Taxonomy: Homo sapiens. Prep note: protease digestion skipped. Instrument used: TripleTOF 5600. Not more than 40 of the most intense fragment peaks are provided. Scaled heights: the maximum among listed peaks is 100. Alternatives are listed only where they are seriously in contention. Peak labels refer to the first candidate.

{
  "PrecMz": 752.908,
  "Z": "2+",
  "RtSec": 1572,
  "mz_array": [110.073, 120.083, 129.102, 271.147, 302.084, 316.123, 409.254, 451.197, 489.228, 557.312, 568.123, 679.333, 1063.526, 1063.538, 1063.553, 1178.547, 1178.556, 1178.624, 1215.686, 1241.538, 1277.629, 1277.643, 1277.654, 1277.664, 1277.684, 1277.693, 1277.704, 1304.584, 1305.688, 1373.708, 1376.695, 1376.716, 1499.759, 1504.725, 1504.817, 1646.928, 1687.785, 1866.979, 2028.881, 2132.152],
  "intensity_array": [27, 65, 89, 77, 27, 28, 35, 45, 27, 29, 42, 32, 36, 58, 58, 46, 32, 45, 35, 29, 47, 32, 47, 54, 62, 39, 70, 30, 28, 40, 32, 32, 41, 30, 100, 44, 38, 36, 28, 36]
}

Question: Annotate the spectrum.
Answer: 120.083 (immonium F); 679.333 (y5); 1063.538 (y9); 1178.556 (y10); 1277.643 (y11); 1373.708 (b12); 1376.716 (y12); 1504.817 (prec)

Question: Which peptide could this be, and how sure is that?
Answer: KVVDEALARDFEL
Est. probability: 0.99
Runners-up: none

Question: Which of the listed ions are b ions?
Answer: b12.